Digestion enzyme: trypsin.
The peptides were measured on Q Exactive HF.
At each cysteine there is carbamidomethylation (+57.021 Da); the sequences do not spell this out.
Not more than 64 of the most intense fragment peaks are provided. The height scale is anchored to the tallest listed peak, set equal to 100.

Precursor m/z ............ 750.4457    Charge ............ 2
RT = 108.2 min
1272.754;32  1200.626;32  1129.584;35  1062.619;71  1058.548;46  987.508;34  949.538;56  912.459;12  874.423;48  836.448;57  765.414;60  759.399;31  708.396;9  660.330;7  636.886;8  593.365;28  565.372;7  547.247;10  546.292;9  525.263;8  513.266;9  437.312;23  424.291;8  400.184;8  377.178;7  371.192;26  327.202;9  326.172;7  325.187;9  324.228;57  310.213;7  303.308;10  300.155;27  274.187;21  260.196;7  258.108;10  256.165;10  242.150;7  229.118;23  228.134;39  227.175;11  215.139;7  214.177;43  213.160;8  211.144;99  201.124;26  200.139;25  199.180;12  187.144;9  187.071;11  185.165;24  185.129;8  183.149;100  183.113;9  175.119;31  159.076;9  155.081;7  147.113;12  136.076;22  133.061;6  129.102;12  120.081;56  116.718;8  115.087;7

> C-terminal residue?
That is lysine (K).

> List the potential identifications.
{"GAVPIILAGN(+0.98)GYLLK": "99%"}

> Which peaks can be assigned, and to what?
y1-H2O = 129.102 | immonium Y = 136.076 | y1 = 147.113 | a3 = 200.139 | b3 = 228.134 | int(LAG) = 242.150 | y2 = 260.196 | int(VPI) = 310.213 | int(PII) = 324.228 | b4 = 325.187 | int(PIIL) = 437.312 | int(PIILAG) = 565.372 | y5 = 593.365 | y12++ = 636.886 | y6 = 708.396 | y7 = 765.414 | y8 = 836.448 | y9 = 949.538 | y10 = 1062.619 | y12 = 1272.754

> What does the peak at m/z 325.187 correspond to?
The signal at m/z 325.187 is annotated b4: the first 4 residues (GAVP), charge 1+.

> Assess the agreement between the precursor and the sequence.
With a calculated m/z of 750.4452, the error comes to +0.6 ppm.

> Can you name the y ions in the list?
y1, y2, y5, y6, y7, y8, y9, y10 and y12.